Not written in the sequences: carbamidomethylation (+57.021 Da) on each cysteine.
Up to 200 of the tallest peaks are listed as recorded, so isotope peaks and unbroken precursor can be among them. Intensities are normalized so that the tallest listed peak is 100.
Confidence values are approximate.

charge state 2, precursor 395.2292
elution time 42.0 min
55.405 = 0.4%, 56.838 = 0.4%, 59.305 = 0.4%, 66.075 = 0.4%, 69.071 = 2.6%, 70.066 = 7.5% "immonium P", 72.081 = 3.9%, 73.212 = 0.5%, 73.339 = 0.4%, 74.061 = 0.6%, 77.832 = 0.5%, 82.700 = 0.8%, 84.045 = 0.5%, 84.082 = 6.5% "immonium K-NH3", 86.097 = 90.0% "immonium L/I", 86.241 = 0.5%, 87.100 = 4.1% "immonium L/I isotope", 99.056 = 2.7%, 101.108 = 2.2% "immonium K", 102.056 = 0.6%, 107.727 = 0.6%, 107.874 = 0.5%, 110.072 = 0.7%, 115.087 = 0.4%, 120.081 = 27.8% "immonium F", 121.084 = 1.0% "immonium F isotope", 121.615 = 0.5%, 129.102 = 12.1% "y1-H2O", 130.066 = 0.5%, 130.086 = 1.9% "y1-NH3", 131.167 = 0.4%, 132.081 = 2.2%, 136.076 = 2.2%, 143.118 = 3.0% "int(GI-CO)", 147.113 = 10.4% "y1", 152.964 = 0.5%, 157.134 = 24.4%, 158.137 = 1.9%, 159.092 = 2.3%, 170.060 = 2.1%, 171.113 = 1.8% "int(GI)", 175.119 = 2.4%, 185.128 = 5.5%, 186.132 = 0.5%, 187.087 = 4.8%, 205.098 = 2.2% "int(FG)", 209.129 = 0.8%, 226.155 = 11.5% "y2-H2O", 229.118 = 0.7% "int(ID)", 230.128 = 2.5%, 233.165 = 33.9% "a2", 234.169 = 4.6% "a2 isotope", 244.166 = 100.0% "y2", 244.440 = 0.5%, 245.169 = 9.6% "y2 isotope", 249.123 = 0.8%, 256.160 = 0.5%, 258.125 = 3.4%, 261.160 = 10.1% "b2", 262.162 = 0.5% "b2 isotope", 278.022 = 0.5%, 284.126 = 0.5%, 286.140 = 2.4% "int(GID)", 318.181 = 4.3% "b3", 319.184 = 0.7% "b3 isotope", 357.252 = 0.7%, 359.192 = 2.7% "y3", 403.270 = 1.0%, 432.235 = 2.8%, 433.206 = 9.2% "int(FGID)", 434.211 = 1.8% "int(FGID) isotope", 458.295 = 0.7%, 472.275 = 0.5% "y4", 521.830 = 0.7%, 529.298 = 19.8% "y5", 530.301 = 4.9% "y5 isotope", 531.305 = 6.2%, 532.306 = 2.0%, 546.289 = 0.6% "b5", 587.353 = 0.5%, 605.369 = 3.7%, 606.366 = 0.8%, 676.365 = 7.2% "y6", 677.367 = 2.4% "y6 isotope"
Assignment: IFGIDPK
Estimated confidence: 99%
Modifications: none
Precursor mass error: +0.8 ppm
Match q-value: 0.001
Residues whose order the peaks leave open: none

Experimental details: Proteolytic enzyme: trypsin.